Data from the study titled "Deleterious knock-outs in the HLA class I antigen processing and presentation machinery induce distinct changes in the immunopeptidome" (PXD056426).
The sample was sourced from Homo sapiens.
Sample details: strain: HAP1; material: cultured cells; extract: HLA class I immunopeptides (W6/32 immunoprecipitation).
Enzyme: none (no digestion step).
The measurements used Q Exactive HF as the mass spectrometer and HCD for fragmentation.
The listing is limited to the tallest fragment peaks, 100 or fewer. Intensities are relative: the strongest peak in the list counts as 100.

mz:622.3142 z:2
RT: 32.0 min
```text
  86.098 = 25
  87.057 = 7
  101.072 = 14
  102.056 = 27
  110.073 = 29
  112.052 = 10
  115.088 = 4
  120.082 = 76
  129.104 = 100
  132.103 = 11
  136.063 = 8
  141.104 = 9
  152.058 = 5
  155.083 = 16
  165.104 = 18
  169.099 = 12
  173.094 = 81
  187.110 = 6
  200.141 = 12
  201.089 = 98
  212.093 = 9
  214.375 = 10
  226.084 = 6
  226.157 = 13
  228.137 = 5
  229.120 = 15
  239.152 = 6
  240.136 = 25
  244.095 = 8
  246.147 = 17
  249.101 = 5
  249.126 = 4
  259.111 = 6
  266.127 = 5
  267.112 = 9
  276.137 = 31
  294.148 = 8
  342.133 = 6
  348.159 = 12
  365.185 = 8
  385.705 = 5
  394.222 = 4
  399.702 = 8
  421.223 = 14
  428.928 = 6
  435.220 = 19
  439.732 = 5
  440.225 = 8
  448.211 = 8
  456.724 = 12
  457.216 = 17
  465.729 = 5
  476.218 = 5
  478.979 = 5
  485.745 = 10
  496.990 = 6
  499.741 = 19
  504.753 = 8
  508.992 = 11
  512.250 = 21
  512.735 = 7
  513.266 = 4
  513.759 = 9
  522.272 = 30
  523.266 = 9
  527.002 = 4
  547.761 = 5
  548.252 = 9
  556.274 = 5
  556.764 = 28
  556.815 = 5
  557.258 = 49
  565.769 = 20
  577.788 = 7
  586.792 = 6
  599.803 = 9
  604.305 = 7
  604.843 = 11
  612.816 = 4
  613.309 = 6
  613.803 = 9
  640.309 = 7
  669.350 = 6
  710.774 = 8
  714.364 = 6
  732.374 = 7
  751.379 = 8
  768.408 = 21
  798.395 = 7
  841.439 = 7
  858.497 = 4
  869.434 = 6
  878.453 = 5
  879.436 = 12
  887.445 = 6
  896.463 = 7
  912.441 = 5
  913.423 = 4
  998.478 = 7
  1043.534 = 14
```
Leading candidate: AEFQKQHENL, near certain
Modifications: none; Formula: C54H82N16O18; Theoretical neutral mass: 1242.5993 Da; Precursor error: +11.7 ppm; Share of listed intensity explained: 59%; Taxon: Homo sapiens; Neutral mass: 1242.614 Da; Residues whose order the peaks leave open: none
Ions assigned: 86.10 = imm. L/I | 87.06 = imm. N | 101.07 = imm. Q | 102.06 = imm. E | 110.07 = imm. H | 120.08 = imm. F | 132.10 = y1 | 173.09 = a2 | 201.09 = b2 | 226.08 = internal-EN-H2O | 228.14 = y2-H2O | 229.12 = y2-NH3 | 244.10 = internal-EN | 246.15 = y2 | 249.10 = internal-HE-H2O | 266.13 = internal-QH | 267.11 = internal-HE | 276.14 = internal-FQ | 294.15 = b5-NH3^2+ | 348.16 = b3 | 394.22 = internal-KQH | 435.22 = b7^2+ | 439.73 = y7-H2O^2+ | 440.23 = y7-NH3^2+ | 476.22 = b4 | 499.74 = b8^2+ | 512.25 = y4 | 513.27 = y8-H2O^2+ | 513.76 = y8-NH3^2+ | 522.27 = y8^2+ | 523.27 = internal-KQHE | 547.76 = b9-H2O^2+ | 548.25 = b9-NH3^2+ | 556.76 = b9^2+ | 577.79 = y9-H2O^2+ | 586.79 = y9^2+ | 613.31 = parent-H2O^2+ | 613.80 = parent-NH3^2+ | 640.31 = y5 | 714.36 = b6-H2O | 732.37 = b6 | 751.38 = y6-NH3 | 768.41 = y6 | 841.44 = a7 | 869.43 = b7 | 878.45 = y7-H2O | 879.44 = y7-NH3 | 896.46 = y7 | 998.48 = b8 | 1043.53 = y8